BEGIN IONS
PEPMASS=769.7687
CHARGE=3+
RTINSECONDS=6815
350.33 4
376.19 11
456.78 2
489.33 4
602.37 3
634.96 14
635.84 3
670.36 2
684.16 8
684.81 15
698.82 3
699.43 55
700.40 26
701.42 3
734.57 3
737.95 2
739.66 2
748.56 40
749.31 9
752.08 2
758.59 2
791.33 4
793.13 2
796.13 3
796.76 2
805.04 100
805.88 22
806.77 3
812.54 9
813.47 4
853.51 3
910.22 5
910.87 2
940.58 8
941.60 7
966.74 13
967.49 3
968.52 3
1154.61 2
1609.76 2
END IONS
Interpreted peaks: y1 at 376.19; y2 at 489.33; y3 at 602.37; y4 at 699.43; y4 2+ at 350.33; y5 at 812.54; y6 at 940.58; y8 at 1154.61; y10 2+ at 670.36; b8 at 968.52; b11 2+ at 634.96; b12 2+ at 684.81; b13 2+ at 748.56; b14 2+ at 805.04; b16 2+ at 910.22; b17 2+ at 966.74; y4 M+1 at 700.40; y5 M+1 at 813.47
Likeliest peptide: [TMT6plex]-HGAGVAMDGQDVQLPLLK[TMT6plex]
Assignment confidence: very strong
Runners-up: none
Elemental formula: C96[13C]8H173N25[15N]2O29S | Precursor mass error: +0.9 ppm | Matched intensity: 78% | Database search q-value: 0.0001 | Protein: von Willebrand factor (VWF, P04275) | Protein positions: 460-477 | Taxon: Homo sapiens | Neutral mass: 2306.284 Da | Order not shown by the fragments: H1-D8, G9-Q10

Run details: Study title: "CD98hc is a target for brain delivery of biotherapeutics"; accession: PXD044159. The biological source of the sample is Homo sapiens. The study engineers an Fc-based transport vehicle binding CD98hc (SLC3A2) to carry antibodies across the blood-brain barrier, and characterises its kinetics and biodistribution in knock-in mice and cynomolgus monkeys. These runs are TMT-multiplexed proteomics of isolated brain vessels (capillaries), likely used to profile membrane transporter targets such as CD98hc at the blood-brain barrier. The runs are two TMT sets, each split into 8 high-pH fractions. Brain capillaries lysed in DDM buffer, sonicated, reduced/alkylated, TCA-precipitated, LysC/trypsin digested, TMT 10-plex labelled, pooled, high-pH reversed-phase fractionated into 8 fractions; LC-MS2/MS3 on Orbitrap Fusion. Proteins were cut into peptides with trypsin. The fragmentation method was CID, and the measurements were made on Orbitrap Fusion. Fragment tolerance: 0.5 m/z.